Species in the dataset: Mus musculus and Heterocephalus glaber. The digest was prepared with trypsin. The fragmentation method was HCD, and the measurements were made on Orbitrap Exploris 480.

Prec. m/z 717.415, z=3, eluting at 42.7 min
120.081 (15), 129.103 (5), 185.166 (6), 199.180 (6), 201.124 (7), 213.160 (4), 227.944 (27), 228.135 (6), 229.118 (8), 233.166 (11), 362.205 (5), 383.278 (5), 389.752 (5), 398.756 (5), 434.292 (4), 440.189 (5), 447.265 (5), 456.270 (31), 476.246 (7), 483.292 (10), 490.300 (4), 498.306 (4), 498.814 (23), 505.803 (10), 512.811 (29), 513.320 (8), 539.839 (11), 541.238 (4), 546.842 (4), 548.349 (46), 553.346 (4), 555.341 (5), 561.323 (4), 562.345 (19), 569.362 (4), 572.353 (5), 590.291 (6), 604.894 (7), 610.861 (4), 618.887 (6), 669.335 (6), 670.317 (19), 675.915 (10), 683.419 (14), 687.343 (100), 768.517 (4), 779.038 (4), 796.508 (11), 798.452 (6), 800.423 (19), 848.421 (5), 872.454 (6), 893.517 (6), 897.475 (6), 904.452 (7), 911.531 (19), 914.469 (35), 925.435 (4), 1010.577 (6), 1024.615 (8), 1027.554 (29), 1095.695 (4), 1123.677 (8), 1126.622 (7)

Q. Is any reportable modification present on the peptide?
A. No, none.

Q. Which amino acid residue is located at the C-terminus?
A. Lysine, symbol K.

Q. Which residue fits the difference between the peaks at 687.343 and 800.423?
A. Gap of 113.080 observed, consistent with residue mass 113.084 for leucine or isoleucine (L/I).

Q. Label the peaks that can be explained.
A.
362.21  y3+
476.25  y4+
590.29  y5+
687.34  y6+
800.42  y7+
914.47  y8+
1027.55  y9+
1126.62  y10+
798.45  y14++
383.28  b3+
498.31  b4+
683.42  b6+
796.51  b7+
398.76  b7++
911.53  b8+
456.27  b8++
1024.62  b9+
512.81  b9++
1123.68  b10+
562.35  b10++
618.89  b11++
675.92  b12++
129.10  y1-H2O+
669.34  y6-H2O+
670.32  y6-NH3+
389.75  b7-H2O++
893.52  b8-H2O+
447.27  b8-H2O++
553.35  b10-H2O++
199.18  a2+
1095.70  a10+
185.17  internal-LV-CO
201.12  internal-ID-CO
213.16  internal-LV
228.14  internal-IN
229.12  internal-ID
440.19  internal-PNNN
541.24  internal-PNNNT

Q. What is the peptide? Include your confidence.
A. LIRDGKIDLVINLPNNNTK
Match confidence: almost certain

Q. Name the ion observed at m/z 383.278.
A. m/z 383.278 = b3+; the first 3 residues (LIR), charge 1+.

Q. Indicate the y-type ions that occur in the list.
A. y3, y4, y5, y6, y7, y8, y9, y10 and y14.